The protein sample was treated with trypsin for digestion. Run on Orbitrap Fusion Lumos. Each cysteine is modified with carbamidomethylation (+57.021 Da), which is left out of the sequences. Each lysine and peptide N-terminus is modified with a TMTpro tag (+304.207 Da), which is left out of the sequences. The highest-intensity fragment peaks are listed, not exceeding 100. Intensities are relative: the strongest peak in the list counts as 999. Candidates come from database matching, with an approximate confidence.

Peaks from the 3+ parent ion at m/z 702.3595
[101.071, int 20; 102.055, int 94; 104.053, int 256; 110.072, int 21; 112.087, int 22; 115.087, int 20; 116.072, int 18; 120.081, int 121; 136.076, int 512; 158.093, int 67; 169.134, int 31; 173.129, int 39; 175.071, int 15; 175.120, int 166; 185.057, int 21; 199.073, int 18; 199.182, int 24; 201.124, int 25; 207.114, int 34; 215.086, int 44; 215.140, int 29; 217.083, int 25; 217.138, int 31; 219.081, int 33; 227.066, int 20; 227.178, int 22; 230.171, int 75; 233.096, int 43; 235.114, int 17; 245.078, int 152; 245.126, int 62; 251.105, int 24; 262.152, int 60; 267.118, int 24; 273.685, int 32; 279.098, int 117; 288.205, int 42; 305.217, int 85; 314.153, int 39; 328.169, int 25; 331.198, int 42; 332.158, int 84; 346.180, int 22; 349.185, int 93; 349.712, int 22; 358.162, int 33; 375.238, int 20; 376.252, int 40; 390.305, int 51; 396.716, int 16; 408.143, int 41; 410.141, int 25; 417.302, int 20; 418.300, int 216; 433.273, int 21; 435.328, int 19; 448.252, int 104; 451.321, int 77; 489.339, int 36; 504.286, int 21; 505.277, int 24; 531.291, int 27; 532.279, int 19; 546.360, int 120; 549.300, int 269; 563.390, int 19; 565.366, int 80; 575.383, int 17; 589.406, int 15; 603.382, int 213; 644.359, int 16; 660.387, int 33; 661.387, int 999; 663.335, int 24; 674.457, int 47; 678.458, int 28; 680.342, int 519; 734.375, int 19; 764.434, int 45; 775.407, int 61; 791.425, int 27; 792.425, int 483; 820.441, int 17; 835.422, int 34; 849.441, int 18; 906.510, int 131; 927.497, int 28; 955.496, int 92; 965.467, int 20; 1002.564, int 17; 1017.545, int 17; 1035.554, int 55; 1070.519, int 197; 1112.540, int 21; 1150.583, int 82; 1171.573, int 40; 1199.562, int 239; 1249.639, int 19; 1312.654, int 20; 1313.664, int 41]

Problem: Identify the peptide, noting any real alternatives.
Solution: LQDMYDELLMTVSSR (prob. 0.99)

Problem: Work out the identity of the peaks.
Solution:
- b3, 661.387
- y6, 680.342
- imm. Y, 136.076
- b4, 792.425
- y5, 549.300
- imm. M, 104.053
- b7, 1199.562
- b1, 418.300
- b6, 1070.519
- y1, 175.120
- internal DE, 245.078
- y8, 906.510
- b2, 546.360
- internal YD, 279.098
- y4, 448.252
- imm. E, 102.055
- y3, 349.185
- b5, 955.496
- tag ion, 305.217
- y3-NH3, 332.158
- y10, 1150.583
- y1-NH3, 158.093
- y2-NH3, 245.126
- b4-NH3, 775.407
- y2, 262.152
- y9, 1035.554
- a1, 390.305
- a4, 764.434
- internal MT-H2O, 215.086
- internal MT, 233.096
- internal YDE, 408.143
- a7, 1171.573
- internal TV-CO, 173.129
- internal DEL, 358.162
- a5, 927.497
- y5-H2O, 531.291
- internal TV, 201.124
- internal LMT-H2O, 328.169
- internal DMY, 410.141
- internal DE-CO, 217.083
- internal LL-CO, 199.182
- internal YD-CO, 251.105
- internal LMT, 346.180
- internal LL, 227.178
- imm. R-NH3, 112.087
- b8, 1312.654
- internal DE-H2O, 227.066
- imm. Q, 101.071
- y5-NH3, 532.279
- y9-H2O, 1017.545
- b3-NH3, 644.359
- internal SS, 175.071
Apparently also in the isolation window: LFIGGLSFETTEESLR (3+, m/z 701.72): y2 288.205, y3 375.238, b2 565.366, b3 678.458, y6 734.375, y7 835.422